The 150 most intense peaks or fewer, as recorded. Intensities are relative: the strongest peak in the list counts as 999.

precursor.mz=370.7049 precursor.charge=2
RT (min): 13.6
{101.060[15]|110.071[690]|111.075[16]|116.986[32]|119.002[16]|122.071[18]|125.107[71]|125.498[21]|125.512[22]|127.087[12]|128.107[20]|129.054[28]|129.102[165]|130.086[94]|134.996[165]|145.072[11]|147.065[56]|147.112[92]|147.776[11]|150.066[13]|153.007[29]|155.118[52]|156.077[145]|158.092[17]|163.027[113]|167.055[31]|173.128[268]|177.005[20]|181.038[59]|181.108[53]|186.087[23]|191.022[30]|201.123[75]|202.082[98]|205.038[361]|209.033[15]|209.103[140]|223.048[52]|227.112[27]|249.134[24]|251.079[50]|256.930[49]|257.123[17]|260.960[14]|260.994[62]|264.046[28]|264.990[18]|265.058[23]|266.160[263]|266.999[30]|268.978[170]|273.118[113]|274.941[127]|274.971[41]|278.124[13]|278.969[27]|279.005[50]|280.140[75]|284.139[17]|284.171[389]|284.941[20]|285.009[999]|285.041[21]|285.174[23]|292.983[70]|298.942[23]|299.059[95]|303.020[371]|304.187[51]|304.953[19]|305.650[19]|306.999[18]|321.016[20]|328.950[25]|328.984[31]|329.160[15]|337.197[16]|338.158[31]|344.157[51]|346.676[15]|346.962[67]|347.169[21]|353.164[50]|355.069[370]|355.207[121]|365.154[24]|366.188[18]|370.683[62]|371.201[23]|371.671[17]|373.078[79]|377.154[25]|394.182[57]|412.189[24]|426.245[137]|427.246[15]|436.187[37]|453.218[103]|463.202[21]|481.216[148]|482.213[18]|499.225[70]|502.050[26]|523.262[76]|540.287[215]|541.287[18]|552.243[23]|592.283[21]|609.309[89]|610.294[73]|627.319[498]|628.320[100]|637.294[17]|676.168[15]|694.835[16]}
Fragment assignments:
- y1, 147.112
- y2, 284.171
- y3, 355.207
- y4, 426.245
- y5, 540.287
- y6, 627.319
- b2, 201.123
- y1-H2O, 129.102
- y1-NH3, 130.086
- y2-H2O, 266.160
- y3-H2O, 337.197
- y5-NH3, 523.262
- y6-H2O, 609.309
- y6-NH3, 610.294
- y6-NH3++, 305.650
- a2, 173.128
- internal NAA, 257.123
- internal SNA, 273.118
- internal AAH, 280.140
- internal SNAA, 344.157
- internal NAAH, 394.182
- H immonium, 110.071
- H immonium isotope, 111.075
- y4 isotope, 427.246
- y5 isotope, 541.287
- y6 isotope, 628.320
Candidate sequences:
1. LSNAAHK (99%)
Monoisotopic mass: 739.3977 Da | Precursor error: -3.3 ppm | Share of listed intensity explained: 40% | Backbone bonds with an ion: 6 of 6 | Protein: Thyroxine-binding globulin (SERPINA7, P05543)

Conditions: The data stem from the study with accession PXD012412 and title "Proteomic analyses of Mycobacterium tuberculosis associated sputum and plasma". Organisms in this study: Mycobacterium tuberculosis and Homo sapiens. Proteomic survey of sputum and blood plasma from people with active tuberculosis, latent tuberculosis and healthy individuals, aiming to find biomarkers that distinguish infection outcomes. Recorded for this sample: material: blood plasma; extract: FASP tryptic digest. Enzyme: trypsin. The instrument was Q Exactive, and the fragmentation method was HCD.